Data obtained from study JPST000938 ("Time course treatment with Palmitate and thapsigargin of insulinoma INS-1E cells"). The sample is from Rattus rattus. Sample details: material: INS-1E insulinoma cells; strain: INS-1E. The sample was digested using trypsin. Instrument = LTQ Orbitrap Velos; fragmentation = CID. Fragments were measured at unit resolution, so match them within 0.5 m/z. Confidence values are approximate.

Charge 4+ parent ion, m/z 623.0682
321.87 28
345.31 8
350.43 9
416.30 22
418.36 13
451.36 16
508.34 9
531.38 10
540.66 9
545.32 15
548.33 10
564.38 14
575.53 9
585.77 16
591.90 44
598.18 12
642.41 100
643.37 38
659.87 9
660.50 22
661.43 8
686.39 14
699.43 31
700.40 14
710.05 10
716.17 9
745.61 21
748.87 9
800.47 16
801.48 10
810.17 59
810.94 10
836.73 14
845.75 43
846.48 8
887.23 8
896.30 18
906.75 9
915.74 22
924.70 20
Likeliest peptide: (+304.21)-LLESPYHSEEEATGPEAVAR
Reliability: 0.99
Modified residues: an iTRAQ 8-plex tag on the N-terminus; Mass error: +1.9 ppm; Bond coverage: 11 of 19; Order taken from the database: S4-E10, V18-R20
Annotation: 345.31: y(3), 350.43: y(7)^2+, 416.30: y(4), 418.36: b(1), 531.38: b(2), 545.32: y(5), 642.41: y(6), 643.37: y(6) 13C, 660.50: b(3), 661.43: b(3) 13C, 699.43: y(7), 700.40: y(7) 13C, 745.61: b(10)^2+, 800.47: y(8), 801.48: y(8) 13C, 810.17: b(11)^2+, 845.75: b(12)^2+, 896.30: b(13)^2+, 915.74: y(17)^2+ or b(14)-H2O^2+, 924.70: b(14)^2+